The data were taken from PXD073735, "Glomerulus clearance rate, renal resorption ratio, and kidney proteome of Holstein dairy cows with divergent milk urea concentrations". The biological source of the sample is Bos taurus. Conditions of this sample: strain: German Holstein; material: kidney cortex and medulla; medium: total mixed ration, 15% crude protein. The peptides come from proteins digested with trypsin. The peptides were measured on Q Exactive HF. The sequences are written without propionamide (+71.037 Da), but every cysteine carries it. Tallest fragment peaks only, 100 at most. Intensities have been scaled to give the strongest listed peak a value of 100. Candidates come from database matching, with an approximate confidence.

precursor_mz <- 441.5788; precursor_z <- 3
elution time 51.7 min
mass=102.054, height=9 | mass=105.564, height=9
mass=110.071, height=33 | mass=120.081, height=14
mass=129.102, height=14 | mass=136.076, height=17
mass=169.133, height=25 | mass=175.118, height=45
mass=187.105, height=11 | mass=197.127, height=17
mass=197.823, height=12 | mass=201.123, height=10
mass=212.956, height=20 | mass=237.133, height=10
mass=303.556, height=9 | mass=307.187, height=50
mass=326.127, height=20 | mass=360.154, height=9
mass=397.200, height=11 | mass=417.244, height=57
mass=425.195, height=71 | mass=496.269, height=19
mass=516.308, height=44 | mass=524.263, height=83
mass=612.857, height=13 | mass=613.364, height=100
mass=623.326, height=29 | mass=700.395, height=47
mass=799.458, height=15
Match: HGMVVVSPVLER
Chance of being right: 0.99
Theoretical neutral mass: 1321.7176 Da; Error: -2.3 ppm; Matched intensity: 83%; Backbone bonds with an ion: 8 of 11; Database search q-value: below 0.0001; Taxon: Bos taurus; Observed mass: 1321.715 Da; Residues whose order the peaks leave open: H1-M3, L10-E11
Peak assignments:
ion	m/z
y1 +R	175.12
y3 +LE	417.24
y4 +V	516.31
y5 +P	613.36
y5++	307.19
y6 +S	700.40
y7 +V	799.46
b3 +HGM	326.13
b4 +V	425.20
b5 +V	524.26
b6 +V	623.33
a4	397.20
a5	496.27
int. PV-CO	169.13
int. VS	187.11
int. PV	197.13
imm. E	102.05
imm. H	110.07